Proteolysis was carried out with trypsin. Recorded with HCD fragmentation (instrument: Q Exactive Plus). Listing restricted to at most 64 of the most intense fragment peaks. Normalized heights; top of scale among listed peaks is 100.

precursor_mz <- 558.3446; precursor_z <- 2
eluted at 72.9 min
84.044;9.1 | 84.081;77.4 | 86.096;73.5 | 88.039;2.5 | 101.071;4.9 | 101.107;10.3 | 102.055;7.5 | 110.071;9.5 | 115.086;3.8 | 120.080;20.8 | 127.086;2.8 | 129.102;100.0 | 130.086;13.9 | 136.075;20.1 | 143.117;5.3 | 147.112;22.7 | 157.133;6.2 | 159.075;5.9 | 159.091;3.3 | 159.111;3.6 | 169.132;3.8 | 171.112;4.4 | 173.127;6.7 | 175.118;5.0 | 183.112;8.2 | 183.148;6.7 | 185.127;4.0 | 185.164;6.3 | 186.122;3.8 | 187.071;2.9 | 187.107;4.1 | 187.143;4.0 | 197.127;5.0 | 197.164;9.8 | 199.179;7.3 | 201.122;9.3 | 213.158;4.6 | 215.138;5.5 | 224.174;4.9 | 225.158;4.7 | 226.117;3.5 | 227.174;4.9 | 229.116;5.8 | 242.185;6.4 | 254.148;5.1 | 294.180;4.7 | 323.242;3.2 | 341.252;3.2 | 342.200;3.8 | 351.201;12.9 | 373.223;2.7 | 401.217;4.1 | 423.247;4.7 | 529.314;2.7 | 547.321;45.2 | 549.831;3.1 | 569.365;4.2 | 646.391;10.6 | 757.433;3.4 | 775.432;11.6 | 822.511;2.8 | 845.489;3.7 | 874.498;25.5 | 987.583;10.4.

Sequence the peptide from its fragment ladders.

The precursor's neutral mass is 1114.675 Da, given m/z 558.3446 and charge 2+.

y ions read from the C-terminal end; the starting point is water plus a proton (19.018):
y1 147.112: +128.094 = K
y2 294.180: +147.068 = F
y3 351.201: +57.021 = G
y5 547.321: +196.120 = a gap consistent with P + V
y6 646.391: +99.070 = V
y7 775.432: +129.041 = E
y8 874.498: +99.066 = V
y9 987.583: +113.085 = L/I
Delta mass, final y ion to intact peptide (MH+): 128.10 = K

b ions, from the N-terminus, starting at a proton (1.007):
b2 242.185: +241.178 = a gap consistent with K + L/I
b3 341.252: +99.067 = V
b5 569.365: +228.113 = a gap consistent with D + L/I, or E + V, or M + P
b? 822.511: +253.146 = a gap consistent with P + R
Going from the last b ion to the whole peptide (MH+ minus water): 275.16 = a gap consistent with F + K

Together the steps give KLVEV[196.120]GFK, with each open stretch written as its mass. L = Leu or Ile.

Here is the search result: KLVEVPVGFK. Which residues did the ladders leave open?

196.120: PV, 196.121 by calculation
Whole peptide: calculated 1114.675 Da, measured 1114.675.

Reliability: 0.99
Ions assigned: 84.044 (imm E-H2O), 84.081 (imm K-NH3), 86.096 (imm L/I), 101.107 (a1), 102.055 (imm E), 120.080 (imm F), 129.102 (y1-H2O), 130.086 (y1-NH3), 147.112 (y1), 169.132 (internal VP-CO), 185.164 (internal LV-CO), 197.127 (internal VP), 201.122 (internal VE-CO), 213.158 (internal LV), 224.174 (b2-H2O), 225.158 (b2-NH3), 229.116 (internal VE), 242.185 (b2), 254.148 (internal PVG), 294.180 (y2), 323.242 (b3-H2O), 341.252 (b3), 342.200 (internal LVE), 351.201 (y3), 401.217 (internal PVGF), 547.321 (y5), 549.831 (precursor-NH3^2+), 569.365 (b5), 646.391 (y6), 775.432 (y7), 822.511 (b8), 874.498 (y8), 987.583 (y9)